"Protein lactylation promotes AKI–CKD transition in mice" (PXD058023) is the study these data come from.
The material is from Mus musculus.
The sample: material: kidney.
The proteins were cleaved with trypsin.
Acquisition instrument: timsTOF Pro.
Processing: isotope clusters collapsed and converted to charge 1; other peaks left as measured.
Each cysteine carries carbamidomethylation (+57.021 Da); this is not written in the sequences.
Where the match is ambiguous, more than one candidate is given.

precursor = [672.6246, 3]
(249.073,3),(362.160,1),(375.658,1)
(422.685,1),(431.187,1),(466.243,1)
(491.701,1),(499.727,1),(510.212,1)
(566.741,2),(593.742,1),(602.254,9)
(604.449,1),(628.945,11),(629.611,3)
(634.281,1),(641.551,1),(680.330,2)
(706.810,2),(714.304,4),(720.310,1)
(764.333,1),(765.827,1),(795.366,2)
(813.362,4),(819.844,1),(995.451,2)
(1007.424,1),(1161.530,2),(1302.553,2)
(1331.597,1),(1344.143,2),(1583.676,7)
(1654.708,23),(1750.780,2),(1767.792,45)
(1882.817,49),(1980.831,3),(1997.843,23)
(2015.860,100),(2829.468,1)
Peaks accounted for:
- y2 +DD, 249.073
- y3 +L, 362.160
- y7, 714.304
- y8 +V, 813.362
- y10++ +NA, 499.727
- y17+++, 634.281
- b9++, 566.741
- b10++ +A, 602.254
- b11 +V, 1302.553
- b12++ +H, 720.310
- b14 +SG, 1583.676
- b15 +A, 1654.708
- b16 +L, 1767.792
- b17 +D, 1882.817
- y8-H2O, 795.366
- b10-NH3++, 593.742
- b16-NH3, 1750.780
- parent, 2015.860
Proposed peptide: DDK[hydroxyisobutyryl]HGSYENAVHSGALDD
Confidence: 0.65
Precursor neutral mass: 2014.852 Da